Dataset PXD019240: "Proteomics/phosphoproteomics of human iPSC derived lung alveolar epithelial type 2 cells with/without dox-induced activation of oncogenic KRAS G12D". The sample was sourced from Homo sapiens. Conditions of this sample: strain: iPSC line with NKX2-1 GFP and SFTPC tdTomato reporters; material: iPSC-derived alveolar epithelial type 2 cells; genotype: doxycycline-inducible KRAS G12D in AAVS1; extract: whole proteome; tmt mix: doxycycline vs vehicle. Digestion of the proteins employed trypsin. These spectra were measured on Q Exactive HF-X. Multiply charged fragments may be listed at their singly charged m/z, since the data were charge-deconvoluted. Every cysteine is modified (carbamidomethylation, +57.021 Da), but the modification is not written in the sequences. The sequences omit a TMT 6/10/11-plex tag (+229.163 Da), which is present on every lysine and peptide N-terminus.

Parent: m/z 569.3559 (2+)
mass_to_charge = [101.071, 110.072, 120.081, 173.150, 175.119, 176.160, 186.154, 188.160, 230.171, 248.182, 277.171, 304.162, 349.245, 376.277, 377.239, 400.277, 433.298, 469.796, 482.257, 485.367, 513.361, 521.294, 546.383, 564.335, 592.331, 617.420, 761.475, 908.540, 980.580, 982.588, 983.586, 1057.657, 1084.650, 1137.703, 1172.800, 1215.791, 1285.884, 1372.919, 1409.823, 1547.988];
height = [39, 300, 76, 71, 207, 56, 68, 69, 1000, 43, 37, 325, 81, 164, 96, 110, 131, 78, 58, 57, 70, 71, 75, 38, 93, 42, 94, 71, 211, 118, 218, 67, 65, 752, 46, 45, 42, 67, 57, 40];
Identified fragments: 230.171: intact tag, 1137.703: p, 376.277: y1, 433.298: y2, 377.239: b1, 761.475: y6, 592.331: b4, 349.245: a1, 120.081: imm. F, 546.383: y3, 521.294: b3, 617.420: y4, 564.335: a4
Putative IDs:
1) FGSALGK, probability 98%
Formula: C47[13C]8H90N10[15N]2O13
Calculated mass: 1136.6959 Da
Error: +1.1 ppm
Matched intensity: 51%
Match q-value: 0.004
Protein match: Splicing factor ESS-2 homolog (ESS2, Q96DF8)
Taxon: Homo sapiens
Stretches of unproven order: G2-S3